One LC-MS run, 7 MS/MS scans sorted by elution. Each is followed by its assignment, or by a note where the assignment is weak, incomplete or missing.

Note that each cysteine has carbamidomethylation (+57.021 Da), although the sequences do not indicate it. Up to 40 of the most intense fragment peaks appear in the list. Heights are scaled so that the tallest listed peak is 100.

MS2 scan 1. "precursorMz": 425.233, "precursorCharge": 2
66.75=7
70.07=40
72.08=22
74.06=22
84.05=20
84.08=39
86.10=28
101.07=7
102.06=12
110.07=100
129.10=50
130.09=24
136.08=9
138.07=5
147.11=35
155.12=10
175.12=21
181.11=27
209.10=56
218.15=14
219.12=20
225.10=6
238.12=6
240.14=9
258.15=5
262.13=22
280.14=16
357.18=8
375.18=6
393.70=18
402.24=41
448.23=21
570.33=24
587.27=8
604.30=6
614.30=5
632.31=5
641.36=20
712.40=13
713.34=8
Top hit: HAAPAPSAK (0.99)
Theoretical neutral mass: 848.4505 Da
Peak annotations: 70.07 = imm(P) | 84.08 = imm(K-NH3) | 110.07 = imm(H) | 129.10 = y1-H2O | 130.09 = y1-NH3 | 147.11 = y1 | 181.11 = a2 | 209.10 = b2 | 218.15 = y2 | 240.14 = internal AAP | 262.13 = b3-H2O | 280.14 = b3 | 402.24 = y4 | 448.23 = b5 | 570.33 = y6 | 614.30 = b7-H2O | 632.31 = b7 | 641.36 = y7 | 712.40 = y8

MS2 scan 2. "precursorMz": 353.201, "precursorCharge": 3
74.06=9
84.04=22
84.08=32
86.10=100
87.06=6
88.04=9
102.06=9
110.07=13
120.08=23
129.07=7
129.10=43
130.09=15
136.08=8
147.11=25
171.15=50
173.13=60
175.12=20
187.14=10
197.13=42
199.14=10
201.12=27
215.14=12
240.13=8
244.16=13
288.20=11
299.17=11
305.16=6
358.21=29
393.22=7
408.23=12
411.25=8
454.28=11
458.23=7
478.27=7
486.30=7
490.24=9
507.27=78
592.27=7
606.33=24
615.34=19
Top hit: ELSIEKPNK (0.99)
Theoretical neutral mass: 1056.5815 Da
Peak annotations: 74.06 = y1 2+ | 84.04 = imm(E-H2O) | 84.08 = imm(K-NH3) | 86.10 = imm(L/I) | 87.06 = imm(N) | 102.06 = a1 | 129.10 = y1-H2O | 130.09 = y1-NH3 | 147.11 = y1 | 215.14 = a2 | 299.17 = y5-H2O 2+ | 358.21 = y3 | 408.23 = y7 2+ | 486.30 = y4 | 615.34 = y5

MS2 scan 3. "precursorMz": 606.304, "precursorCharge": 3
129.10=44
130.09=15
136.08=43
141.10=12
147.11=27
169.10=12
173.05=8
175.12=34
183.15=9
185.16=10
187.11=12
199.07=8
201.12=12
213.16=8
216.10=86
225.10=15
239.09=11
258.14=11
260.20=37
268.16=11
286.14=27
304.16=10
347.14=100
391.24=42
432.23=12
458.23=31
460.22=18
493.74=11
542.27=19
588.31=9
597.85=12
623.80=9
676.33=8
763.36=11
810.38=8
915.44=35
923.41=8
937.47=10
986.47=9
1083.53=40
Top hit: DGLVSVYPAPQYQSHR (0.90)
Theoretical neutral mass: 1815.8904 Da
Peak annotations: 136.08 = imm(Y) | 173.05 = b2 | 175.12 = y1 | 258.14 = a3 | 286.14 = b3 | 458.23 = y7 2+ | 460.22 = internal APQY | 493.74 = y8 2+ | 542.27 = y9 2+ | 623.80 = y10 2+ | 915.44 = y7 | 986.47 = y8 | 1083.53 = y9

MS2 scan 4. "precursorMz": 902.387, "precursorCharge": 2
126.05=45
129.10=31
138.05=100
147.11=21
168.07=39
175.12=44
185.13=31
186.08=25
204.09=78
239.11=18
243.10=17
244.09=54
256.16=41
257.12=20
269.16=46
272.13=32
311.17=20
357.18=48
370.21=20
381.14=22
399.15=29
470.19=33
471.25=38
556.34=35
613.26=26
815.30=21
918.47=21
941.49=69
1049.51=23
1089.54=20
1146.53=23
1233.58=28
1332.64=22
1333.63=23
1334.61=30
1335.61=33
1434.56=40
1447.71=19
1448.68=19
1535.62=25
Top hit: RDPEDSDVFEEDTHL (0.90)
Theoretical neutral mass: 1802.7595 Da
Peak annotations: 269.16 = y2 | 272.13 = b2 | 370.21 = y3 | 399.15 = b7-H2O 2+ | 613.26 = b5 | 1434.56 = b12 | 1535.62 = b13

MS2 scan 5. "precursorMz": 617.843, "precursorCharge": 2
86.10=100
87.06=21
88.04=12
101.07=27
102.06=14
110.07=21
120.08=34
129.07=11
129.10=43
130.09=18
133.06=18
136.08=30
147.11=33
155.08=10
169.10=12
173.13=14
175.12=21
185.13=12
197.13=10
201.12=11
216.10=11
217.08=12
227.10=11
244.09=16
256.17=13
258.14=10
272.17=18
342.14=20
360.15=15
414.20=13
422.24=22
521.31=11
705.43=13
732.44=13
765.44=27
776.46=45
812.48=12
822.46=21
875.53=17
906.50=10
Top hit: SGNTVAALVFQK (0.99)
Theoretical neutral mass: 1233.6717 Da
Peak annotations: 86.10 = imm(L/I) | 87.06 = imm(N) | 101.07 = imm(Q) | 120.08 = imm(F) | 129.10 = y1-H2O | 130.09 = y1-NH3 | 147.11 = y1 | 173.13 = internal TV-CO | 185.13 = internal AL | 201.12 = internal TV | 216.10 = internal NT | 256.17 = internal AAL | 258.14 = y2-NH3 | 342.14 = b4-H2O | 360.15 = b4 | 422.24 = y3 | 521.31 = y4 | 705.43 = y6 | 776.46 = y7 | 875.53 = y8

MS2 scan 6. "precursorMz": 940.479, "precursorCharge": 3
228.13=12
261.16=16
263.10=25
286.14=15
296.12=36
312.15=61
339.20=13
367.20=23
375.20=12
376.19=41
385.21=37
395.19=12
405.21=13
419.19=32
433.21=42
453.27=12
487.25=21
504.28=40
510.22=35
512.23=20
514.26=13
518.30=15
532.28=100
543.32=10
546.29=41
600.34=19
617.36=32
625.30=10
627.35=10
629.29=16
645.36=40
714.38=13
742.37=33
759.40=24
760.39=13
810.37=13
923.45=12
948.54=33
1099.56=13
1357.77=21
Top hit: [Gln->pyro-Glu]-QSPVDIDTATAQHDPALQPLLISYDK (0.60); another sequence or form (0.40)
Peak annotations: 296.12 = b3 | 367.20 = a4 | 395.19 = b4 | 510.22 = b5 | 512.23 = y4 | 948.54 = y8 | 1357.77 = y12

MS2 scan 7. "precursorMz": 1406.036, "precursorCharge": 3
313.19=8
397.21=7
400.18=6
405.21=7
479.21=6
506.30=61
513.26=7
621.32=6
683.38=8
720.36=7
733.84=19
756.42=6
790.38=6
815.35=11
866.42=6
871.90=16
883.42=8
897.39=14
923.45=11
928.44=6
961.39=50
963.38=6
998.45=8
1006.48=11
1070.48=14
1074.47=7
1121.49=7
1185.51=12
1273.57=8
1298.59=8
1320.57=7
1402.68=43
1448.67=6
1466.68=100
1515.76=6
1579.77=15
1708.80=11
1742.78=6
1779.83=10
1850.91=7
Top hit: LQYSLDYDFQNNQLLVGIIQAAELPALDM[Oxidation]GGTSDPYVK (0.90)
Theoretical neutral mass: 4215.0722 Da
Peak annotations: 313.19 = internal IQA | 397.21 = internal PALD | 400.18 = internal QAAE | 405.21 = b3 | 479.21 = internal YSLD | 506.30 = y4 | 621.32 = y5 | 720.36 = b6 | 733.84 = y14 2+ | 790.38 = y15 2+ | 866.42 = y8 | 883.42 = b7 | 923.45 = y9 | 998.45 = b8 | 1006.48 = y10-CH4SO | 1070.48 = y10 | 1185.51 = y11 | 1273.57 = b10 | 1298.59 = y12 | 1402.68 = y14-CH4SO | 1448.67 = y14-H2O | 1466.68 = y14 | 1515.76 = y15-CH4SO | 1579.77 = y15 | 1708.80 = y16 | 1742.78 = b14 | 1779.83 = y17

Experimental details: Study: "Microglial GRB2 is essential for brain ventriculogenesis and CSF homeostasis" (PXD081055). This sample is of Mus musculus origin. The sample: material: whole brain; genotype: wild type (Grb2 fl/fl control). The digestion used trypsin. For these measurements the instrument was Q Exactive Plus and fragmentation was done by HCD.